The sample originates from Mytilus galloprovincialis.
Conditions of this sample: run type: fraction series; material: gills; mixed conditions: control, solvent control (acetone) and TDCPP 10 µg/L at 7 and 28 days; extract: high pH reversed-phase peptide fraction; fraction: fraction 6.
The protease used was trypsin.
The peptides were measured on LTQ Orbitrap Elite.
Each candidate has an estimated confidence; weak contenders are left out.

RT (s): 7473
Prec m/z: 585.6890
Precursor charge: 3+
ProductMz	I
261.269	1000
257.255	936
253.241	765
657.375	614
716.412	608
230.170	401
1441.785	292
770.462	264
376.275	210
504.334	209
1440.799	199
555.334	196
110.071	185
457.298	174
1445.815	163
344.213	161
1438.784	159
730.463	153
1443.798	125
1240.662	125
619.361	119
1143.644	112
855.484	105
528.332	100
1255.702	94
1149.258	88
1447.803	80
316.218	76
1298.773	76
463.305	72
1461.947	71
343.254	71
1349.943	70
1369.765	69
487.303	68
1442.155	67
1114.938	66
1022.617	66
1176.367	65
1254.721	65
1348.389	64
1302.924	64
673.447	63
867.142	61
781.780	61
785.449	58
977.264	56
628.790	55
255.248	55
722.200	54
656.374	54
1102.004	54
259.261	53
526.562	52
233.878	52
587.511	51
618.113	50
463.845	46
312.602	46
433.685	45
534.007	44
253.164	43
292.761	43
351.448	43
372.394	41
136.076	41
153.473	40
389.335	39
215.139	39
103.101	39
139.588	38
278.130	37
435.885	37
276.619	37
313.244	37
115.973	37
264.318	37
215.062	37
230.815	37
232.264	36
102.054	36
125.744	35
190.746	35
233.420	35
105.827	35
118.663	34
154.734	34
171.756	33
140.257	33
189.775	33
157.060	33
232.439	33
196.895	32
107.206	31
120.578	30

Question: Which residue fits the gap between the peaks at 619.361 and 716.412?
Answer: They sit 97.051 apart, and that matches proline (P) (residue mass 97.053).

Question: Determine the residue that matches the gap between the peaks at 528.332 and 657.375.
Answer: Here the gap is 129.043, a match for glutamate (E) with its residue mass of 129.043.

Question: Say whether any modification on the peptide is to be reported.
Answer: Yes, the peptide is modified: a TMT 6/10/11-plex tag on the N-terminus and a TMT 6/10/11-plex tag on K11.

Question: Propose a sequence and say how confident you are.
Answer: (+229.16)-NIAELLRPDQK(+229.16) (prob. 99%)

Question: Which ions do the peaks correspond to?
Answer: 102.054 immonium E, 230.170 tag ion, 316.218 a1, 344.213 b1, 376.275 y1, 457.298 b2, 487.303 y2-NH3, 504.334 y2, 528.332 b3, 619.361 y3, 657.375 b4, 716.412 y4, 770.462 b5, 855.484 y5-NH3, 1022.617 b7-NH3, 1298.773 y9

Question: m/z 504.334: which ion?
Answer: m/z: 504.334 | Ion: y2 | Description: the last 2 residues (QK), charge 1+